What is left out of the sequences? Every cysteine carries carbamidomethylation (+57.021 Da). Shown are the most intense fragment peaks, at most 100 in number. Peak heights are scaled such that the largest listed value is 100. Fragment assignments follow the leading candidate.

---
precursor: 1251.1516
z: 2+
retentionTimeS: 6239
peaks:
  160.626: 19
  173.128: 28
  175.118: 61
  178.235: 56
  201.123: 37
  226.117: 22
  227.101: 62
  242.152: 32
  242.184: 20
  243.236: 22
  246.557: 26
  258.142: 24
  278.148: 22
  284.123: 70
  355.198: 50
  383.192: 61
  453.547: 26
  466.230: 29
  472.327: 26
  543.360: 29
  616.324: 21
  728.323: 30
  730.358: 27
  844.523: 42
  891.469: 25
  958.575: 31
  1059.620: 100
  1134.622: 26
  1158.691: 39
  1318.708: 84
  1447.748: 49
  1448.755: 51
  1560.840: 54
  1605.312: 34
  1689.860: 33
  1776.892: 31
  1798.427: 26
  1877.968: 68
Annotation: 175.12 (y1 +R), 472.33 (y4 +AII), 543.36 (y5 +A), 844.52 (y8 +STL), 958.58 (y9 +N), 1059.62 (y10 +T), 1158.69 (y11 +V), 1318.71 (y12 +C), 1447.75 (y13 +E), 1560.84 (y14 +L), 1689.86 (y15 +E), 1776.89 (y16 +S), 1877.97 (y17 +T), 242.15 (b3 +GAL), 173.13 (internal VT-CO), 201.12 (internal VT), 227.10 (internal PE), 284.12 (internal PEG), 383.19 (internal PEGV), 1448.76 (y13 M+1)
Putative peptide: GALPEGVTSELECVTNSTLAAIIR
P(correct): 99%
Close rivals: none found
Mods: only the fixed ones | Formula: C106H181N29O38S | Monoisotopic mass: 2500.2843 Da | Error: +1.7 ppm | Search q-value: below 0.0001 | Species: Mus musculus | Order not fixed by the main ion series: G1-L3, P4-V7, S17-L19, A21-I23

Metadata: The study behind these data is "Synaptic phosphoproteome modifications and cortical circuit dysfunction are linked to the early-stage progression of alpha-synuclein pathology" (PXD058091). Origin (species): Mus musculus. The sample: strain: C57; material: sensorimotor cortex homogenate; treatment: alpha-synuclein preformed fibrils; time: 3 months post-injection; extract: phosphopeptide enrichment (PolyMAC). Digested with trypsin. Instrument used: Orbitrap Fusion Lumos. Fragmentation used: HCD.